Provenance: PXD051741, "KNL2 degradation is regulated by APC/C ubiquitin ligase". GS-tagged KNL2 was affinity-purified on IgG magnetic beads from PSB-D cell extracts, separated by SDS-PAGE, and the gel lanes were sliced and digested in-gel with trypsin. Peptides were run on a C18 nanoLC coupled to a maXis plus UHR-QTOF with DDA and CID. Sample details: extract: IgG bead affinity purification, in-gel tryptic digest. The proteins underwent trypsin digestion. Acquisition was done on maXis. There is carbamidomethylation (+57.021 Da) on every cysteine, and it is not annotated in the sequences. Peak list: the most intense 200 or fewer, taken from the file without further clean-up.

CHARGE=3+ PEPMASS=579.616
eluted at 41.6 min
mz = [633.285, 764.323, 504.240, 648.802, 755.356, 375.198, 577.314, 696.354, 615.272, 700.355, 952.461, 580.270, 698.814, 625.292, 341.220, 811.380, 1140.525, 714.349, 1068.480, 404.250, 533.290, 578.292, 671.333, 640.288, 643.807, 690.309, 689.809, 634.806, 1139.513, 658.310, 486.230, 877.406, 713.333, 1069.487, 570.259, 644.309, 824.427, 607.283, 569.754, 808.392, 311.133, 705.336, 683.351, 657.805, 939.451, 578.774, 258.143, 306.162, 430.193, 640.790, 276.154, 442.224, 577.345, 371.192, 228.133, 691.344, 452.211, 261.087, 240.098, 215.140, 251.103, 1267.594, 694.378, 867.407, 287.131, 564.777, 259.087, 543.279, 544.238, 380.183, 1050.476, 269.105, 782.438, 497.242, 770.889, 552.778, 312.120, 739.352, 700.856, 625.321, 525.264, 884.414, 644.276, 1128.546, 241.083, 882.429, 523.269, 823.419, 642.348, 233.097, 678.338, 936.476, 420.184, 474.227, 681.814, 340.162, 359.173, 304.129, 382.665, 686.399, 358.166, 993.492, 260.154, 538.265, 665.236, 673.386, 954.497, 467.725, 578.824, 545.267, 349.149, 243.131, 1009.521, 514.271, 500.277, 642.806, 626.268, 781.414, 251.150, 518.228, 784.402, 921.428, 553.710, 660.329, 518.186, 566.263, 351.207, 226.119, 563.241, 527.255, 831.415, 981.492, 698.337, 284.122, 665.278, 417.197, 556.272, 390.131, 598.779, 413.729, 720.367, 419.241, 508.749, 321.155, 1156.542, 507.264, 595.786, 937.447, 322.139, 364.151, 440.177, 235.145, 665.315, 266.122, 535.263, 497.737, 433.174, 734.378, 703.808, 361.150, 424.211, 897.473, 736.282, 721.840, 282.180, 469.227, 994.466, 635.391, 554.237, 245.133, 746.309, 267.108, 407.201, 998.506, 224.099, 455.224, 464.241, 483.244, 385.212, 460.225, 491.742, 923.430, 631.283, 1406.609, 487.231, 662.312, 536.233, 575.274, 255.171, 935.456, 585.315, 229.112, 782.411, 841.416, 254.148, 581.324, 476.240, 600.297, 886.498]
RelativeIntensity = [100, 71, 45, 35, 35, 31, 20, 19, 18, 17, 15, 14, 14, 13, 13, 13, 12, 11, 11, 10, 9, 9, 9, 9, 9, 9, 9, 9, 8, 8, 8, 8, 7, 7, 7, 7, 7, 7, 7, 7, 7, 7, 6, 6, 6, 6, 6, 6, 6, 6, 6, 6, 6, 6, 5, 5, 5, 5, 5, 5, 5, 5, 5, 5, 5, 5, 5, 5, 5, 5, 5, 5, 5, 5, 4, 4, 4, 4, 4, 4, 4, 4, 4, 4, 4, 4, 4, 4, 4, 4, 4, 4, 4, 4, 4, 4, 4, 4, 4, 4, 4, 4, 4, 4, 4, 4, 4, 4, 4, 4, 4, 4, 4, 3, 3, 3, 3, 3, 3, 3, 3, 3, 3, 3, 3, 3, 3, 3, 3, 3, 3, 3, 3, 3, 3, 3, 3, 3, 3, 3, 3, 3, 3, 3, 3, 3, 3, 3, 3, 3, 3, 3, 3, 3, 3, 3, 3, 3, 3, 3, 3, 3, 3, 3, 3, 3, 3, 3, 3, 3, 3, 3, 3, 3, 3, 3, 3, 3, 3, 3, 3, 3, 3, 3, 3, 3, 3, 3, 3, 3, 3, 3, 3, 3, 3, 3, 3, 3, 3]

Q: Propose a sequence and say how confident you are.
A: NLIEQAEQDYEKEK (0.99)

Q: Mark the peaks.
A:
228.133,b2+
258.143,y2-H2O+
276.154,y2+
340.162,y5-NH3++
341.220,b3+
371.192,internal-IEQ
404.250,y3+
533.290,y4+
536.233,internal-DYEK
570.259,y9++
625.292,y10-H2O++
678.338,y5-H2O+
689.809,y11-H2O++
690.309,y11-NH3++
696.354,y5+
698.814,y11++
755.356,y12++
811.380,y6+
921.428,y7-H2O+
939.451,y7+
1050.476,y8-H2O+
1068.480,y8+
1069.487,y8+ 13C
1139.513,y9+
1267.594,y10+